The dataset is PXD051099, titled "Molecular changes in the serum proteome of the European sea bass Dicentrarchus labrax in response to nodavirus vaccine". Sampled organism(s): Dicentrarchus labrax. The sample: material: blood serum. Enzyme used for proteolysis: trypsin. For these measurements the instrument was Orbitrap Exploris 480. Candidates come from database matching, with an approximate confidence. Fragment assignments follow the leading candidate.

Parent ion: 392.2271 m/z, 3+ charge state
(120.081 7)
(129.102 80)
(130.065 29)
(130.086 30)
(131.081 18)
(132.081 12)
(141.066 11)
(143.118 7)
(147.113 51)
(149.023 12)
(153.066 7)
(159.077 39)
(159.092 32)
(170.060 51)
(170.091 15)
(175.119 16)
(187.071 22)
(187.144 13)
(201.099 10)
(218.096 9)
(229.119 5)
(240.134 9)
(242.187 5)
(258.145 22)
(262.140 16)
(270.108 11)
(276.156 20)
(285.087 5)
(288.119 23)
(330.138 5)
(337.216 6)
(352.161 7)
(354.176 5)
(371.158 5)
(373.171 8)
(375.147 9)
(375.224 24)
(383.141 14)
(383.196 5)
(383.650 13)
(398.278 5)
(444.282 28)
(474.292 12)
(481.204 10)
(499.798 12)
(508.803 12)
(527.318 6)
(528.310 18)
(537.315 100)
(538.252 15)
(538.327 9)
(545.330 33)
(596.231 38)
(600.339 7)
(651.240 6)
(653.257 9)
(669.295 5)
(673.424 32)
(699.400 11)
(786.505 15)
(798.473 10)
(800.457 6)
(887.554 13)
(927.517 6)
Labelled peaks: y1+ = 147.113; y2+ = 276.156; y3+ = 375.224; y4+ = 474.292; y5+ = 545.330; y6+ = 673.424; y6++ = 337.216; y7+ = 786.505; y8+ = 887.554; y8++ = 444.282; y9++ = 508.803; y10++ = 537.315; b2+ = 159.077; b3+ = 288.119; b8+ = 800.457; y1-H2O+ = 129.102; y1-NH3+ = 130.086; y2-H2O+ = 258.145; y5-H2O+ = 527.318; y9-H2O++ = 499.798; b2-H2O+ = 141.066; b3-H2O+ = 270.108; b4-H2O+ = 371.158; a2+ = 131.081; int. GE = 187.071; int. VE = 229.119; int. LK = 242.187; int. KAVV = 398.278
Assignment: TGETLKAVVEK (confident)
Chemical formula: C51H91N13O18
Calculated monoisotopic mass: 1173.6605 Da
Matched intensity: 58%
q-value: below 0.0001
From protein: Vitellogenin domain-containing protein (apobb.1, A0A8C4GX89)
Protein's organism: Dicentrarchus labrax
Precursor neutral mass: 1173.659 Da
Residues the ladder does not order: none